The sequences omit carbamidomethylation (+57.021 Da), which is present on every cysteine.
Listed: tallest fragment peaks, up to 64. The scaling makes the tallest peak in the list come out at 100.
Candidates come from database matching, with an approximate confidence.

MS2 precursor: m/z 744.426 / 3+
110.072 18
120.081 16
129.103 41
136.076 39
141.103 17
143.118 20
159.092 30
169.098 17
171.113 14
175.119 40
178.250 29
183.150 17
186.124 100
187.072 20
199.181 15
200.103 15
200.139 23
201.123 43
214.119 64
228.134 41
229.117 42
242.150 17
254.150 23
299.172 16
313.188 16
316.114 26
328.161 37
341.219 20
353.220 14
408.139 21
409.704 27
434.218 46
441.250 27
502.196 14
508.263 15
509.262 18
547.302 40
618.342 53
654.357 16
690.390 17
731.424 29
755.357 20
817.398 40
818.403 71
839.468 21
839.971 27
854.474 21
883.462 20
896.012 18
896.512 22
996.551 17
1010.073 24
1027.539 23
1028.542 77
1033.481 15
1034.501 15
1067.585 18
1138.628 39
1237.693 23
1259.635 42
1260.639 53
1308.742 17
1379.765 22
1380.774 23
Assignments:
ion	m/z
y7	755.357
y8	883.462
y9	996.551
y10	1067.585
y11	1138.628
y12	1237.693
y13	1308.742
y14	1379.765
y14 2+	690.390
y17 2+	839.468
y18 2+	896.012
b2	214.119
b3	328.161
b4	441.250
b18 2+	896.512
y1-H2O	129.103
a2	186.124
int. VAA	242.150
int. AQV	299.172
int. LAQ	313.188
int. DEA	316.114
int. NLL	341.219
H immonium	110.072
y17 2+ 13C	839.971
y14 13C	1380.774
What it could be: {"NVNLLAQVAAVAALKDEAHVGK": "99%"}
PTMs: none
Calculated mass: 2230.2434 Da
Share of listed intensity explained: 38%
Measured neutral mass: 2230.256 Da
Peptide ends: one end was not made by the enzyme

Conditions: The sample originates from Moorella thermoacetica ATCC 39073. Experimental condition: strain: ATCC 39073. Digestion of the proteins employed trypsin. Data were collected with HCD fragmentation on Orbitrap Fusion Lumos.